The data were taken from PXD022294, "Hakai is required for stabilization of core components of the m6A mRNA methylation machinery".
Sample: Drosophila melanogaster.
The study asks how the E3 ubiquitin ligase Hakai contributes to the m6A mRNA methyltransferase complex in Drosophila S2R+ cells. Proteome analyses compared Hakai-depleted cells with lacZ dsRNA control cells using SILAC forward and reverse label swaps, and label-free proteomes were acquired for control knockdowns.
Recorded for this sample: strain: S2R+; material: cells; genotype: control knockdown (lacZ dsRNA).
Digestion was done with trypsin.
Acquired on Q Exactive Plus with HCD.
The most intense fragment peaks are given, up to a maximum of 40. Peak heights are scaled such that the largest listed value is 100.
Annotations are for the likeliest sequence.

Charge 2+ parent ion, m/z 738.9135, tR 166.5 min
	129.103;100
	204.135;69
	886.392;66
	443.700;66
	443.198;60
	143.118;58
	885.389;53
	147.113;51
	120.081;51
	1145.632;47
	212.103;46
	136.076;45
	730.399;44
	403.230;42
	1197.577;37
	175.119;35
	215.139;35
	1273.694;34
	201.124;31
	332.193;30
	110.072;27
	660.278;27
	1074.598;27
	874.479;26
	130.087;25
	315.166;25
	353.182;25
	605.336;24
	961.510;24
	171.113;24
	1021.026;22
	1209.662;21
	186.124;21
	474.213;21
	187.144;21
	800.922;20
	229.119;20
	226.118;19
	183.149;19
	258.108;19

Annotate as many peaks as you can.
147.113 = y1 | 204.135 = y2 | 332.193 = y3 | 403.230 = y4 | 874.479 = b7 | 961.510 = b8 | 1074.598 = b9 | 1145.632 = b10 | 1273.694 = b11 | 129.103 = y1-H2O | 130.087 = y1-NH3 | 315.166 = y3-NH3 | 186.124 = a2 | 730.399 = precursor-NH3²⁺ | 136.076 = immonium Y

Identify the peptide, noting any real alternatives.
1) NVRDILYSIAQGK, secure, 99%

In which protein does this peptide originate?
Integrator complex subunit 3 (IntS3, Q7PLS8), residues 787 to 799.

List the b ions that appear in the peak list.
b7, b8, b9, b10 and b11.